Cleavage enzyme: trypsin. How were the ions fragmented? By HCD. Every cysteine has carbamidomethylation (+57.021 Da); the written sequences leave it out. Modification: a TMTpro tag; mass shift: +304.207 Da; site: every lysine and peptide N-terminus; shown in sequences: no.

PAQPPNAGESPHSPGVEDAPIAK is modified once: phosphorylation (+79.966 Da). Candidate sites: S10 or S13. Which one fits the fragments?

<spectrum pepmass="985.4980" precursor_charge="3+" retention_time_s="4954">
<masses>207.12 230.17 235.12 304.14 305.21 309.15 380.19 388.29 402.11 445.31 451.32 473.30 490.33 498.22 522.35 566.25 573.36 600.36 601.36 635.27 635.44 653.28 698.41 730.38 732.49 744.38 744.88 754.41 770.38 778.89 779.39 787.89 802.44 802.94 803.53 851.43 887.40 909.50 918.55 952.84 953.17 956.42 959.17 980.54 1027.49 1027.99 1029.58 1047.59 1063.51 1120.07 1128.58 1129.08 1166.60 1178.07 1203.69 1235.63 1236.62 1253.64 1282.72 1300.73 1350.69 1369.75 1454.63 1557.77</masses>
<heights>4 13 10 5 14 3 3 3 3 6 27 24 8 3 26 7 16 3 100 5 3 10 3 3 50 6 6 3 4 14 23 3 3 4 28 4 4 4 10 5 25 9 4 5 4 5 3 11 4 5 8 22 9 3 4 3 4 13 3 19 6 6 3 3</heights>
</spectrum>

ion(s): b12^2+ at 744.38, b10 at 1253.64 and b11 at 1350.69 | fits: S13 | does not fit: S10. So it is S13: PAQPPNAGESPHS[+79.9663]PGVEDAPIAK.

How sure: almost certain
Annotation: [(207.12, "int(PH-CO)"), (235.12, "int(PH)"), (305.21, "intact tag"), (309.15, "int(PPN)"), (380.19, "int(PPNA)"), (402.11, "int(PHS[+79.9663])"), (445.31, "a2"), (451.32, "y1"), (473.30, "b2"), (498.22, "int(PGVED)"), (522.35, "y2"), (566.25, "int(PPNAGE)"), (573.36, "a3"), (601.36, "b3"), (635.44, "y3"), (698.41, "b4"), (732.49, "y4"), (744.38, "b12^2+"), (744.88, "b12^2+ M+1"), (778.89, "b13-H3PO4^2+"), (779.39, "b13-H3PO4^2+ M+1"), (802.44, "y13-H3PO4^2+"), (802.94, "y13-H3PO4^2+ M+1"), (803.53, "y5"), (851.43, "y13^2+"), (909.50, "b6"), (918.55, "y6"), (952.84, "p-H3PO4^3+"), (980.54, "b7"), (1027.49, "b18-H3PO4^2+"), (1027.99, "b18-H3PO4^2+ M+1"), (1029.58, "y7-H2O"), (1047.59, "y7"), (1128.58, "y20-H3PO4^2+"), (1129.08, "y20-H3PO4^2+ M+1"), (1166.60, "b9"), (1203.69, "y9"), (1235.63, "b10-H2O"), (1236.62, "b10-H2O M+1"), (1253.64, "b10"), (1282.72, "y10-H2O"), (1300.73, "y10"), (1350.69, "b11"), (1369.75, "y11-H3PO4")]